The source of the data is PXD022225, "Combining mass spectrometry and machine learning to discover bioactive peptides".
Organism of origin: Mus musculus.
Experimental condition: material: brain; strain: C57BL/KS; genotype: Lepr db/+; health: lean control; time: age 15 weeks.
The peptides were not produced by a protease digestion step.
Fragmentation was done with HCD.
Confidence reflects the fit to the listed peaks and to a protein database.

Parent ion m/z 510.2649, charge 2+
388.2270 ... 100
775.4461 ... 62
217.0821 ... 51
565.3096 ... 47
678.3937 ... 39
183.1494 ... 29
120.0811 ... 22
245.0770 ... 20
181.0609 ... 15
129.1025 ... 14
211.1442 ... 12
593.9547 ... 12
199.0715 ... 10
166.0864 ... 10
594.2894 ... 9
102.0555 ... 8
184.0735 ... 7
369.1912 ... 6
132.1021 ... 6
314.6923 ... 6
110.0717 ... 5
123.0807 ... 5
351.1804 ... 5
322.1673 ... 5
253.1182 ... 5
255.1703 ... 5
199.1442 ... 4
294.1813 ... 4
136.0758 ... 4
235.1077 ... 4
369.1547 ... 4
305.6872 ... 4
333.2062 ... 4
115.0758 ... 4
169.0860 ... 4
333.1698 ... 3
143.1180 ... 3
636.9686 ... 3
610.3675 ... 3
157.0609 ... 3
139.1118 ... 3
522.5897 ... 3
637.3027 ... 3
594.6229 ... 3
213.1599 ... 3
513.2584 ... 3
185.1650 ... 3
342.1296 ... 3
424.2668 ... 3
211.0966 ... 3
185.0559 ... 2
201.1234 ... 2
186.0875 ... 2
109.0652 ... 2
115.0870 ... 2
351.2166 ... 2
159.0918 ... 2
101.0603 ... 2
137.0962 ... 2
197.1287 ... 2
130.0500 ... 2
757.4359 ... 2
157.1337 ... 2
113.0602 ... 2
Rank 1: DEPLGRVSF
Match confidence: 99%
Could also be: -
Mods: none
Elemental formula: C45H70N12O15
Matched intensity: 67%
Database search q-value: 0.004
Organism: Mus musculus
Residues the ladder does not order: D1-E2, G5-V7
Assignments: 166.0864 [y1 +F]; 253.1182 [y2 +S]; 565.3096 [y5 +GRV]; 678.3937 [y6 +L]; 775.4461 [y7 +P]; 388.2270 [y7++]; 245.0770 [b2 +DE]; 342.1296 [b3 +P]; 235.1077 [y2-H2O]; 757.4359 [y7-H2O]; 217.0821 [a2]; 183.1494 [internal PL-CO]; 211.1442 [internal PL]; 424.2668 [internal PLGR]; 610.3675 [internal PLGRVS]; 102.0555 [Imm-E]; 120.0811 [Imm-F]